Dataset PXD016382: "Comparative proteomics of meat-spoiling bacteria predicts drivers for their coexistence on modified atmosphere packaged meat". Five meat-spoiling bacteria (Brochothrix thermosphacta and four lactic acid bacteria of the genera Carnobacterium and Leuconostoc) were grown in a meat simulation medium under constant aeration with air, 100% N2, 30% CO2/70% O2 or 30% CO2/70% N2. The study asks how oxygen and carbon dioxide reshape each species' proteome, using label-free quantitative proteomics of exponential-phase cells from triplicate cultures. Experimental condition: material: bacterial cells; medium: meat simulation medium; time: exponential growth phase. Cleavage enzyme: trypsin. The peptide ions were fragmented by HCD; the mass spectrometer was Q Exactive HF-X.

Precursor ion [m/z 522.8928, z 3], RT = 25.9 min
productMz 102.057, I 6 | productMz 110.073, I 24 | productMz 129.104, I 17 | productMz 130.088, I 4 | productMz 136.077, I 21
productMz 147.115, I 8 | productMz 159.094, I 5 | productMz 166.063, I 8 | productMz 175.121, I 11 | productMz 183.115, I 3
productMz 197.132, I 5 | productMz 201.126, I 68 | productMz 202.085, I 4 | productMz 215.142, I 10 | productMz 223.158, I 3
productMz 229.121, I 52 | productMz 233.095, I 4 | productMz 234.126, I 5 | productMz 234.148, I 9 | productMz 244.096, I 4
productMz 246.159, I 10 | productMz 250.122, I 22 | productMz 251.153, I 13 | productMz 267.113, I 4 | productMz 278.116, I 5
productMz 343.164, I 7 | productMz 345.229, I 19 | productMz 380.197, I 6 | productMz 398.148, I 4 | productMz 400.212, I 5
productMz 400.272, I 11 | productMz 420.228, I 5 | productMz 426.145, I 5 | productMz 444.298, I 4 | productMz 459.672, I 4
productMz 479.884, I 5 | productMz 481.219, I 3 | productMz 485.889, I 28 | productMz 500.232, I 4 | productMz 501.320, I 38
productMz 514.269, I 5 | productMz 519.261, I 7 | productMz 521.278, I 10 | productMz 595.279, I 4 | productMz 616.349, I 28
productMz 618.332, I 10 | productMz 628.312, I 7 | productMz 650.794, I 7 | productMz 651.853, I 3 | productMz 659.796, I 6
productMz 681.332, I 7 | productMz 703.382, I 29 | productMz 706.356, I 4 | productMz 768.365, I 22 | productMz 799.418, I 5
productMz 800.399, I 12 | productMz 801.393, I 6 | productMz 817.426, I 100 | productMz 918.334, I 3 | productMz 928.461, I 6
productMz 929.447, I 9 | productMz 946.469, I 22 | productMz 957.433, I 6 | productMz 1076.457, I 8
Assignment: YEHSDDNGQTWSK - 90%
Mods: none
Molecular formula: C66H91N19O26
Theoretical neutral mass: 1565.6383 Da
Intensity explained: 15%
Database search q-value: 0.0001
Source protein: LCP family protein (KII88_08605, A0AB35G1X0)
Taxon: Leuconostoc gelidum
Stretches of unproven order: Y1-N7
Annotation: 102.057 is E immonium; 110.073 is H immonium; 129.104 is y1-H2O; 130.088 is y1-NH3; 136.077 is Y immonium; 147.115 is y1; 159.094 is W immonium; 234.148 is y2; 420.228 is y3; 459.672 is b8^2; 521.278 is y4; 706.356 is y6; 918.334 is b8
Probable co-eluting peptide: VENSDGVVAR [z=2] - 175.121 is y1; 229.121 is b2; 246.159 is y2; 343.164 is b3; 345.229 is y3; 444.298 is y4; 501.320 is y5; 616.349 is y6; 703.382 is y7; 817.426 is y8; 946.469 is y9